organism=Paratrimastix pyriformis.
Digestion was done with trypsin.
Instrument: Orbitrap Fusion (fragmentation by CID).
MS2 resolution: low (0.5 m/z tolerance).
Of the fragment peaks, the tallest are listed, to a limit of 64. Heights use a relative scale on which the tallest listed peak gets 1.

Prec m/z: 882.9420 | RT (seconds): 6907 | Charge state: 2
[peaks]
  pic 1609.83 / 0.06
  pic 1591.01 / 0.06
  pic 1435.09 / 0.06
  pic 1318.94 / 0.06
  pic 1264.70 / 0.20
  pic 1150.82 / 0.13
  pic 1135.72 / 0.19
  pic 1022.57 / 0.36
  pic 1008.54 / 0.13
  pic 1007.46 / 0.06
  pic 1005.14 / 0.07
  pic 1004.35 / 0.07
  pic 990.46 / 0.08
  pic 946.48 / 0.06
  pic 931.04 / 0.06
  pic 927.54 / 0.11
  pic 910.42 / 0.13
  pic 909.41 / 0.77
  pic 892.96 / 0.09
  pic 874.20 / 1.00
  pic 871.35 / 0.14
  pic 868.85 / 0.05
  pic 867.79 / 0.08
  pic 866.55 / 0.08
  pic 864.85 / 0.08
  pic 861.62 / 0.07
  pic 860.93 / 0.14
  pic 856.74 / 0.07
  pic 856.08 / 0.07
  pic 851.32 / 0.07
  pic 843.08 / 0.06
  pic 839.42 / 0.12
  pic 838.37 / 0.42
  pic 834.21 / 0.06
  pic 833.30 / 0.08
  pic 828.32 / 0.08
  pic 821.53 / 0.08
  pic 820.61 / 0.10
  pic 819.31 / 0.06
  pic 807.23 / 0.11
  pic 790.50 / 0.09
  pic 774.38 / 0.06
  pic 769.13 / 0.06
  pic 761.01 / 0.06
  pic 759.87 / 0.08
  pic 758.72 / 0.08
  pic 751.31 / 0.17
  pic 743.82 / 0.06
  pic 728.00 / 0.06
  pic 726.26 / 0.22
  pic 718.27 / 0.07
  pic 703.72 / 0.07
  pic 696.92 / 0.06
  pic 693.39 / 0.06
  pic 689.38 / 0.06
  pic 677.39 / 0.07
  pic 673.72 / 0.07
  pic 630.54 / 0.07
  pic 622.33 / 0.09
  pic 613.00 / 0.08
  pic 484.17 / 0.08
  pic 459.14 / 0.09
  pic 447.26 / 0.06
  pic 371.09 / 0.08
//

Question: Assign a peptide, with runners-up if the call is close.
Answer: QSDGLELIASENFVSR (confidence 0.99)

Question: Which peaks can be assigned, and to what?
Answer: b4-NH3 at 371.09 | b5-NH3 at 484.17 | y5 at 622.33 | y12^2+ at 689.38 | b7-NH3 at 726.26 | y6 at 751.31 | y7 at 838.37 | precursor-H2O^2+ at 874.20 | y8 at 909.41 | b9 at 927.54 | y9 at 1022.57 | y10 at 1135.72 | y11 at 1264.70

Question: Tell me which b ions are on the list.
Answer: b9.